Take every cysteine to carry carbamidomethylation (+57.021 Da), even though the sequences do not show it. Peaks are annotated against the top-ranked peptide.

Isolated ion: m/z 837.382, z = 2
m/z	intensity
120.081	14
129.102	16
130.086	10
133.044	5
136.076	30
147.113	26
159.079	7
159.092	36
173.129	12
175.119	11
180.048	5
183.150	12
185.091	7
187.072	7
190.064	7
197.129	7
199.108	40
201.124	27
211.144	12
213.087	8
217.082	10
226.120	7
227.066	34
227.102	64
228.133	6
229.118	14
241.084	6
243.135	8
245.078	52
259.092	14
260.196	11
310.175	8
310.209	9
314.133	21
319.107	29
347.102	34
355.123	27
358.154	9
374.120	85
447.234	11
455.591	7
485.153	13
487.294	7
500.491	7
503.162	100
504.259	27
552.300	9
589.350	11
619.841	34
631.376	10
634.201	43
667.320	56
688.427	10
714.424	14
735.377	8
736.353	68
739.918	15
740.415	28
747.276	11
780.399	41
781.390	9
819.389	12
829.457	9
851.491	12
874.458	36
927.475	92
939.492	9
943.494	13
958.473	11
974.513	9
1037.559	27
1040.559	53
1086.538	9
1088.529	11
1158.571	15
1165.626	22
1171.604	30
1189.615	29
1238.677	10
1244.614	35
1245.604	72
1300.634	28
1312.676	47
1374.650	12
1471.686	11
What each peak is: y1 at 147.11, y2 at 310.18, y3 at 447.23, y4 at 504.26, y5 at 667.32, y6 at 780.40, y7 at 927.48, y8 at 1040.56, y9 at 1171.60, y10 at 1300.63, b2 at 245.08, b3 at 374.12, b4 at 503.16, b5 at 634.20, b6 at 747.28, y1-H2O at 129.10, y1-NH3 at 130.09, b2-H2O at 227.07, b4-H2O at 485.15, a2 at 217.08, internal-EE-H2O at 241.08, internal-EE at 259.09, internal-YGH at 358.15, Imm-F at 120.08, Imm-Y at 136.08
Best hit: [+42.0106]-SDEEMLFIYGHYK (confidence 0.99)
Calculated monoisotopic mass: 1672.7443 Da | Share of listed intensity explained: 43% | From protein: Acyl-CoA-binding protein (DBI, P07108) | Residues: 21-33

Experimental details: The sample originates from Homo sapiens. Recorded for this sample: run type: fraction series; strain: Hep3B; material: cells; health: hepatocellular carcinoma; method: Q Exactive, data-dependent LC-MS/MS; fraction: fraction 3. Fragmented using HCD.